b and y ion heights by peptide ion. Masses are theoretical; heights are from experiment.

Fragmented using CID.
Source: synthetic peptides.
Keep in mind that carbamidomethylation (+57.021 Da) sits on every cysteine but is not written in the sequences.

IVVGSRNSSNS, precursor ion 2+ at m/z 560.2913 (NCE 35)
213.160[35] b2
220.093[3] y2
307.125[2] y3
312.228[13] b3
369.250[2] b4
376.170[2] y7^2
394.157[1] y4
450.749[3] b9^2
454.215[96] y9^2
456.282[2] b5
503.749[9] y10^2
508.200[58] y5
612.383[8] b6
664.301[4] y6
726.426[4] b7
751.333[11] y7
808.354[52] y8
813.458[12] b8
900.490[19] b9
907.423[100] y9
1006.491[2] y10

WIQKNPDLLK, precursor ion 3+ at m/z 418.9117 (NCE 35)
130.602[3] y2^2
147.113[3] y1
260.197[2] y2
293.184[48] y5^2
300.171[19] b2
335.687[2] b5^2
350.205[6] y6^2
373.281[12] y3
428.229[3] b3
441.727[2] b7^2
478.282[100] y8^2
488.308[5] y4
498.269[4] b8^2
534.824[29] y9^2
554.811[6] b9^2
556.324[9] b4
585.361[29] y5
670.367[6] b5
699.404[6] y6
827.499[1] y7

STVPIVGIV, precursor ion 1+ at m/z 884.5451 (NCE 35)
385.208[1] b4
387.260[4] y4
498.292[7] b5
597.361[100] b6
654.382[19] b7
696.465[12] y7
767.466[88] b8
797.513[4] y8

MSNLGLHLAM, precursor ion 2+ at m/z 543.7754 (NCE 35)
219.080[12] b2
221.095[8] y2
333.123[21] b3
334.180[7] y3
377.189[4] b7^2
433.731[9] b8^2
434.739[20] y8^2
446.207[37] b4
469.250[54] b9^2
471.238[53] y4
478.255[22] y9^2
503.228[9] b5
584.323[14] y5
616.312[17] b6
641.344[100] y6
753.371[20] b7
754.428[32] y7
866.455[24] b8
868.471[47] y8
937.492[70] b9
955.503[26] y9

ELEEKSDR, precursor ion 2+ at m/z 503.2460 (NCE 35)
175.119[76] y1
243.134[13] b2
290.146[41] y2
315.161[7] b5^2
317.661[26] y5^2
358.677[13] b6^2
372.177[24] b3
377.178[54] y3
382.183[46] y6^2
438.725[100] y7^2
629.314[17] b5
634.315[70] y5
716.346[30] b6
763.358[89] y6
831.373[37] b7
876.442[7] y7

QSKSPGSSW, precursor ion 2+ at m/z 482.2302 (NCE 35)
205.097[94] y1
216.098[8] b2
292.129[73] y2
293.153[13] b6^2
336.669[2] b7^2
344.193[6] b3
374.685[6] y7^2
379.161[12] y3
380.185[15] b8^2
418.201[8] y8^2
431.225[8] b4
436.183[8] y4
533.235[100] y5
585.299[6] b6
620.267[23] y6
672.331[8] b7
748.362[17] y7
759.363[23] b8
835.394[6] y8

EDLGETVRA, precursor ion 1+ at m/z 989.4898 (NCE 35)
446.272[4] y4
745.420[100] y7
860.447[9] y8
900.442[14] b8

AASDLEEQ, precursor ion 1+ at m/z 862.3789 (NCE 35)
276.119[1] y2
345.140[2] b4
405.162[5] y3
458.225[8] b5
518.246[5] y4
587.267[45] b6
633.273[4] y5
716.310[100] b7
720.305[16] y6

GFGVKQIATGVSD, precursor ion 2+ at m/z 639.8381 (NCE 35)
205.097[2] b2
221.077[33] y2
262.119[5] b3
320.145[4] y3
361.187[14] b4
377.167[14] y4
451.758[4] b9^2
459.748[6] y9^2
478.214[52] y5
480.269[21] b10^2
489.282[5] b5
509.282[4] y10^2
529.803[74] b11^2
537.793[14] y11^2
549.251[41] y6
573.319[100] b12^2
611.327[18] y12^2
617.341[23] b6
662.336[8] y7
730.425[52] b7
790.394[8] y8
801.462[76] b8
902.509[63] b9
918.489[24] y9
959.531[37] b10
1017.557[7] y10
1058.599[97] b11
1074.579[4] y11

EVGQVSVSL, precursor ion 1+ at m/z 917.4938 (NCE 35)
414.198[8] b4
504.303[8] y5
513.267[27] b5
600.299[19] b6
632.361[4] y6
689.383[11] y7
699.367[100] b7
786.399[44] b8
788.451[3] y8

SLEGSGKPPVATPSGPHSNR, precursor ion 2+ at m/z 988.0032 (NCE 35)
330.166[2] b3
474.219[3] b5
513.253[4] y4
531.241[2] b6
610.306[2] y5
659.336[20] b7
667.327[2] y6
751.397[1] y15^2
756.389[2] b8
794.913[1] y16^2
823.424[8] y17^2
851.412[22] y8
853.441[2] b9
887.945[2] y18^2
944.487[4] y19^2
952.460[16] y9
1023.497[17] y10
1124.595[6] b12
1219.618[7] y12
1221.647[2] b13
1316.671[100] y13